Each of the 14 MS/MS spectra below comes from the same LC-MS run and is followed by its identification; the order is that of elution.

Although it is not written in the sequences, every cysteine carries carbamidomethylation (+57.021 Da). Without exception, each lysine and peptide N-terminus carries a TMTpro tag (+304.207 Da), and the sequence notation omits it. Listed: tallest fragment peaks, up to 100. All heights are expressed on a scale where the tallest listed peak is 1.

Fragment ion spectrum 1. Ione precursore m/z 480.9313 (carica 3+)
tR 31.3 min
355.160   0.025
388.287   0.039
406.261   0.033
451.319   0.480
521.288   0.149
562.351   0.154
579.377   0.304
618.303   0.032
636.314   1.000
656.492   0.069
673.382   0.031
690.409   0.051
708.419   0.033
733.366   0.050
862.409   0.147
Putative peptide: TDDPEQK
Probability correct: 0.99
Formula: C49[13C]14H103N11[15N]4O22 | Precursor mass error: -2.3 ppm | Matched intensity: 95%
Assignments: {"b3": 636.314, "y1": 451.319, "y2": 579.377, "y2-NH3": 562.351, "b2": 521.288, "b5": 862.409, "y3-H2O": 690.409, "b4": 733.366, "b1": 406.261, "y3": 708.419, "b3-H2O": 618.303, "PEQ internal": 355.160}

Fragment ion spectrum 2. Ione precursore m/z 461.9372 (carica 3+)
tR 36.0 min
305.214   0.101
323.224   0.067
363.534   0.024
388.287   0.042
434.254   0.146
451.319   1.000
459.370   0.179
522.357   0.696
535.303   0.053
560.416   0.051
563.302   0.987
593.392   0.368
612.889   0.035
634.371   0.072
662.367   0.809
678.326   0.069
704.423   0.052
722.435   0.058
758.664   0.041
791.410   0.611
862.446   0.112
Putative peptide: EEVEAAK
Probability correct: 0.99
Formula: C48[13C]14H104N10[15N]4O20 | Precursor mass error: -0.3 ppm | Matched intensity: 91%
Assignments: {"y1": 451.319, "b2": 563.302, "b3": 662.367, "y2": 522.357, "b4": 791.410, "y3": 593.392, "b1": 434.254, "b5": 862.446, "whole tag": 305.214, "a3": 634.371, "y4": 722.435, "a2": 535.303, "y4-H2O": 704.423}

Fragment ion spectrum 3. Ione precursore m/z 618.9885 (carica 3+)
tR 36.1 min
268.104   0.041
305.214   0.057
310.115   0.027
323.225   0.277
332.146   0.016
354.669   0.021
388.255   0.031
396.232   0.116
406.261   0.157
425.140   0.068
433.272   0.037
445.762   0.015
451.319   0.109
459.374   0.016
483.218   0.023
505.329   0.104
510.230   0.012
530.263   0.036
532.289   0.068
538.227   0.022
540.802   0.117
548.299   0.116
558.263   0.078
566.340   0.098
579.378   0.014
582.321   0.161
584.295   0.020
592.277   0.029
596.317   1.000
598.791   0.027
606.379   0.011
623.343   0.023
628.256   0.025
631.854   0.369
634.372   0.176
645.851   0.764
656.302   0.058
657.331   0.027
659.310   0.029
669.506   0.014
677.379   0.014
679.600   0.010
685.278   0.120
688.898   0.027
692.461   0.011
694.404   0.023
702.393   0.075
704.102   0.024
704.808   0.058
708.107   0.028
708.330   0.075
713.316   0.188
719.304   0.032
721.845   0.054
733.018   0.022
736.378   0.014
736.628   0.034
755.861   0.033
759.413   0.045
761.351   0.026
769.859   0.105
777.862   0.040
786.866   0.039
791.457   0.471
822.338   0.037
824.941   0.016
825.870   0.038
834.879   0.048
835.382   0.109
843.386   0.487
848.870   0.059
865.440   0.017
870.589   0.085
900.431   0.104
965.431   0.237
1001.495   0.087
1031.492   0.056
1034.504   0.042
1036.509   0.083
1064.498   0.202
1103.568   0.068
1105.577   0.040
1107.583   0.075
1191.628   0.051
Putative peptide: GADCQEVPQDK
Probability correct: 0.99
Formula: C65[13C]14H129N17[15N]4O27S | Precursor mass error: -0.1 ppm | Matched intensity: 21%
Assignments: {"y4": 791.457, "b6": 965.431, "b7": 1064.498, "y4^2": 396.232, "b3": 548.299, "y1": 451.319, "y2": 566.340, "a7": 1036.509, "b4": 708.330, "whole tag": 305.214, "b2": 433.272, "y3": 694.404, "y5^2": 445.762, "y3-NH3": 677.379}

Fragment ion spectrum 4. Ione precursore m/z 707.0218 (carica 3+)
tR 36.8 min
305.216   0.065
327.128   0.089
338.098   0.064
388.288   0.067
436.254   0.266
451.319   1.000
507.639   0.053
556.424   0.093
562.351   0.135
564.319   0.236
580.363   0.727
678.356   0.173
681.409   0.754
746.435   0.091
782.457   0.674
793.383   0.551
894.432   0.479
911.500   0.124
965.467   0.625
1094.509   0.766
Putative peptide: MQNDTAENETTEK
Probability correct: 0.99
Formula: C74[13C]14H145N19[15N]4O34S | Precursor mass error: +1.9 ppm | Matched intensity: 94%
Assignments: {"y1": 451.319, "b7": 1094.509, "y3": 681.409, "y2": 580.363, "y4": 782.457, "b6": 965.467, "b4": 793.383, "b5": 894.432, "b1": 436.254, "b2": 564.319, "b3": 678.356, "y2-H2O": 562.351, "y5": 911.500, "whole tag": 305.216}

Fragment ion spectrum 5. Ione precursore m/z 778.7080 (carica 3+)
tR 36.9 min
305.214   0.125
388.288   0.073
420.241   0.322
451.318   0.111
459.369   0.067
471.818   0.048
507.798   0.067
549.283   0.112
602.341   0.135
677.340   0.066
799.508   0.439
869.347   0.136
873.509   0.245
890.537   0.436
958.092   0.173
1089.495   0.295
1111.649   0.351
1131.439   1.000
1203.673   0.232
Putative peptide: DECCFDANQPEGRK
Probability correct: 0.90
Formula: C84[13C]14H154N24[15N]4O33S2 | Precursor mass error: -0.2 ppm | Matched intensity: 64%
Assignments: {"b6": 1131.439, "y5": 890.537, "b1": 420.241, "y5-NH3": 873.509, "y8": 1203.673, "b4": 869.347, "y8^2": 602.341, "whole tag": 305.214, "b2": 549.283, "y1": 451.318}

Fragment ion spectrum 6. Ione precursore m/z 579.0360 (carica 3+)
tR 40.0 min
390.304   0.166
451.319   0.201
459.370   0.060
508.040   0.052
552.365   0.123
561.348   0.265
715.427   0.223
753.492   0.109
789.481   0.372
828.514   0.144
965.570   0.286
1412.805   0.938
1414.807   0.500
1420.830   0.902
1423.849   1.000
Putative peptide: IPVRHLYTK
Probability correct: 0.99
Formula: C69[13C]14H137N17[15N]4O18 | Precursor mass error: +3.5 ppm | Matched intensity: 28%
Assignments: {"y5": 965.570, "y6^2": 561.348, "y3": 715.427, "y1": 451.319, "a1": 390.304, "y4": 828.514, "y2": 552.365, "b4-NH3": 753.492}

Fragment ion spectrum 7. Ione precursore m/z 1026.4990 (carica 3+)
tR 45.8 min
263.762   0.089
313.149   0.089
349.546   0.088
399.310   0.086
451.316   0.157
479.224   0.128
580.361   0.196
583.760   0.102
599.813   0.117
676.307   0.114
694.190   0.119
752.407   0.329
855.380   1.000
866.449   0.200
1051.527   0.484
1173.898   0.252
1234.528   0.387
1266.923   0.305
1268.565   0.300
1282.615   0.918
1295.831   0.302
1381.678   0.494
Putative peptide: SDSCTPTNTTVEVVGSSGQNGDEK
Probability correct: 0.90
Formula: C112[13C]14H207N31[15N]4O51S | Precursor mass error: -0.0 ppm | Matched intensity: 67%
Assignments: {"b5": 855.380, "y10": 1282.615, "y11": 1381.678, "y7": 1051.527, "y4": 752.407, "b9": 1268.565, "y5": 866.449, "y2": 580.361, "y1": 451.316, "PTN internal": 313.149}

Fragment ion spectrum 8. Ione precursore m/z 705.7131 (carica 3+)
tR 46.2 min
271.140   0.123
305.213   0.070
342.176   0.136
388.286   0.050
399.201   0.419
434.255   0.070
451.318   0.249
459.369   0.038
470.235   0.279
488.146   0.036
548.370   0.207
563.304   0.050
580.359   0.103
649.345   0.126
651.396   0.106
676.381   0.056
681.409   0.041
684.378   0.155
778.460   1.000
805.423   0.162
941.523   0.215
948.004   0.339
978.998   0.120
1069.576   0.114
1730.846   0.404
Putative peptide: EEIERM(+15.99)VQEAEK
Probability correct: 0.99
Formula: C77[13C]14H153N19[15N]4O31S | Precursor mass error: +0.0 ppm | Matched intensity: 21%
Assignments: {"y1": 451.318, "b4": 805.423, "precursor-CH4SO^3": 684.378, "y3": 651.396, "y2": 580.359, "whole tag": 305.213, "b1": 434.255, "b3": 676.381}

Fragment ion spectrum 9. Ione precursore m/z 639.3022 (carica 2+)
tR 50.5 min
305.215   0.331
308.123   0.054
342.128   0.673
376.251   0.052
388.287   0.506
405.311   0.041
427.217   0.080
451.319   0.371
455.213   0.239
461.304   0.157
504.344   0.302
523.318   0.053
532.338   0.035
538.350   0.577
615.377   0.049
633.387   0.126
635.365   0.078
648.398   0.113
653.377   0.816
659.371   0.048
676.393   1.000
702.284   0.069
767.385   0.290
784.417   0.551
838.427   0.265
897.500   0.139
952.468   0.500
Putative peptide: AFDEANYGS
Probability correct: 0.98
Formula: C50[13C]7H81N11[15N]2O20 | Precursor mass error: +0.2 ppm | Matched intensity: 21%
Assignments: {"b6": 952.468, "whole tag": 305.215, "b4": 767.385, "b5": 838.427, "y3-H2O": 308.123, "b2": 523.318, "b1": 376.251}

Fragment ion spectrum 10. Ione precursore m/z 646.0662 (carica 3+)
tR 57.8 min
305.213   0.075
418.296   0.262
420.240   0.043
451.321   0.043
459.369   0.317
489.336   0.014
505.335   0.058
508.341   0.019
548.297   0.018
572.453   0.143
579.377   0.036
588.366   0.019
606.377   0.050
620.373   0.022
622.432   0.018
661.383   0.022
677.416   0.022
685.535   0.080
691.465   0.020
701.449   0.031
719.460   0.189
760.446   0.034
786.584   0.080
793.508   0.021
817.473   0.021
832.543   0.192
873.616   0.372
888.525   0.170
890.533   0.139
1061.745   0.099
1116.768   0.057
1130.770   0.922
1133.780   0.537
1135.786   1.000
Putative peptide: DQLVGLGRTLAGK
Probability correct: 0.90
Formula: C73[13C]14H152N20[15N]4O24 | Precursor mass error: +0.3 ppm | Matched intensity: 6%
Assignments: {"whole tag": 305.213, "b1": 420.240, "y1": 451.321, "y3": 579.377, "b4": 760.446, "b3": 661.383, "b5": 817.473, "y5": 793.508, "y2": 508.341, "b2": 548.297}

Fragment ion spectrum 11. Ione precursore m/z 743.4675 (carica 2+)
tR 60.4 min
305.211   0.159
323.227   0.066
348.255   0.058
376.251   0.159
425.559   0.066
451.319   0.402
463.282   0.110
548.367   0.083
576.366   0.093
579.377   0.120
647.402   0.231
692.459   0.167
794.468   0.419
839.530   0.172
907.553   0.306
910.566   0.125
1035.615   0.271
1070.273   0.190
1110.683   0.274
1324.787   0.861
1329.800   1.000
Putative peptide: ASLAFLQK
Probability correct: 0.99
Formula: C57[13C]14H118N12[15N]4O17 | Precursor mass error: -0.5 ppm | Matched intensity: 56%
Assignments: {"b5": 794.468, "y1": 451.319, "b6": 907.553, "y7": 1110.683, "b7": 1035.615, "b4": 647.402, "y4": 839.530, "y3": 692.459, "b1": 376.251, "y5": 910.566, "y2": 579.377, "b2": 463.282, "b3": 576.366, "a3": 548.367, "a1": 348.255}

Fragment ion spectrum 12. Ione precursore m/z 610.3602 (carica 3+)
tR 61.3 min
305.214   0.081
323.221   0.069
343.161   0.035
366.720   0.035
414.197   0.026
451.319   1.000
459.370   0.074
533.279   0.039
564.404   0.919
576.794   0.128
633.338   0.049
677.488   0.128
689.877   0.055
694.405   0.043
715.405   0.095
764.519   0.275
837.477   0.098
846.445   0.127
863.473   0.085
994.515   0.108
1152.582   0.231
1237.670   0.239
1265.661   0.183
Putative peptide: RAAEMMASLLK
Probability correct: 0.99
Formula: C67[13C]14H143N17[15N]4O21S2 | Precursor mass error: +1.5 ppm | Matched intensity: 92%
Assignments: {"y1": 451.319, "y2": 564.404, "y4": 764.519, "a9": 1237.670, "b8": 1152.582, "b9": 1265.661, "b8^2": 576.794, "y3": 677.488, "b5-NH3": 846.445, "b6": 994.515, "b4-NH3": 715.405, "b5": 863.473, "whole tag": 305.214, "b10^2": 689.877, "b9^2": 633.338, "b7^2": 533.279, "b4^2": 366.720}

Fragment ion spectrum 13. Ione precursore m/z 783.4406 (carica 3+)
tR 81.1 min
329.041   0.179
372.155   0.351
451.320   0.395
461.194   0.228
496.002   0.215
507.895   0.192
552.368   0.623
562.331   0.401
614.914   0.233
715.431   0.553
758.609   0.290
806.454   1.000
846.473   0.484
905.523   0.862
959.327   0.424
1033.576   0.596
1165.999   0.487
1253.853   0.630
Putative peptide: WAPFVQENLLMYTK
Probability correct: 0.99
Formula: C99[13C]14H172N20[15N]4O27S | Precursor mass error: +4.4 ppm | Matched intensity: 60%
Assignments: {"b4": 806.454, "b5": 905.523, "y2": 552.368, "b6": 1033.576, "y3": 715.431, "y4": 846.473, "b2": 562.331, "y1": 451.320}

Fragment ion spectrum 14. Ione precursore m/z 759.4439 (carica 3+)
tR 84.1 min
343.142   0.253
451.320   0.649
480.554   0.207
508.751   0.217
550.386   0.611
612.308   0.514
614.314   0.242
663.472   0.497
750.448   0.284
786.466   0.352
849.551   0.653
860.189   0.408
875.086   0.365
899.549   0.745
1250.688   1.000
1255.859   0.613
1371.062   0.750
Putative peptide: VVGPELPMNWWIVK
Probability correct: 0.90
Formula: C97[13C]14H172N20[15N]4O24S | Precursor mass error: +2.2 ppm | Matched intensity: 45%
Assignments: {"b6": 899.549, "y4": 849.551, "y1": 451.320, "y2": 550.386, "y3": 663.472, "b5": 786.466, "PMN internal": 343.142}

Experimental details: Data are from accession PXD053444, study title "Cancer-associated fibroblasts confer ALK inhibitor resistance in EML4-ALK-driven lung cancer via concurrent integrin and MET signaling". Biological source: Homo sapiens. Sample conditions: run type: fraction series; extract: whole proteome (no phospho-enrichment); tmt channels: vehicle (DMSO) or ALK inhibitor (AL1), monoculture or coculture with fibroblasts, 4 replicates each; fraction: 05. Proteolytic enzyme: trypsin. Which instrument? Q Exactive.